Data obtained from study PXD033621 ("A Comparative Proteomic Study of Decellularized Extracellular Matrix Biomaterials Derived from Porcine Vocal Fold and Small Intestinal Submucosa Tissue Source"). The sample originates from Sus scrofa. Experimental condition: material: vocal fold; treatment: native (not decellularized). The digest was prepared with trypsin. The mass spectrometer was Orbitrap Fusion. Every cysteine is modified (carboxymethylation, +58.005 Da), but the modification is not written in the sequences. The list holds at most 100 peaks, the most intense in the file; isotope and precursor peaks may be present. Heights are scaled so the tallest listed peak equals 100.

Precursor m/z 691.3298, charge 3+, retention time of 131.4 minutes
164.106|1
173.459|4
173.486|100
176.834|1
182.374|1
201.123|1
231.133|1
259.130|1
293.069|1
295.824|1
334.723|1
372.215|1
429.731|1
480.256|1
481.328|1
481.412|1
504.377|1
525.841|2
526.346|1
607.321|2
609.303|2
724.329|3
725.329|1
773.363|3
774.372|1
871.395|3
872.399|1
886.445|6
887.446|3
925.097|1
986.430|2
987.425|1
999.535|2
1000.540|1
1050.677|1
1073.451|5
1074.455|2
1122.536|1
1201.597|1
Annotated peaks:
y4: 480.256
y5: 609.303
y6: 724.329
y6 isotope: 725.329
b7: 773.363
b7 isotope: 774.372
y7: 871.395
y7 isotope: 872.399
b8: 886.445
b8 isotope: 887.446
y8: 986.430
y8 isotope: 987.425
b9: 999.535
b9 isotope: 1000.540
y9: 1073.451
y9 isotope: 1074.455
b11: 1201.597
Best match: AGLRVCDLLSDFDEFSAR
Estimated probability: 90%
Elemental formula: C89H138N24O31S | Calculated monoisotopic mass: 2070.9681 Da | Intensity explained: 24% | Bond coverage: 8 of 17 | Stretches of unproven order: A1-D7, F15-R18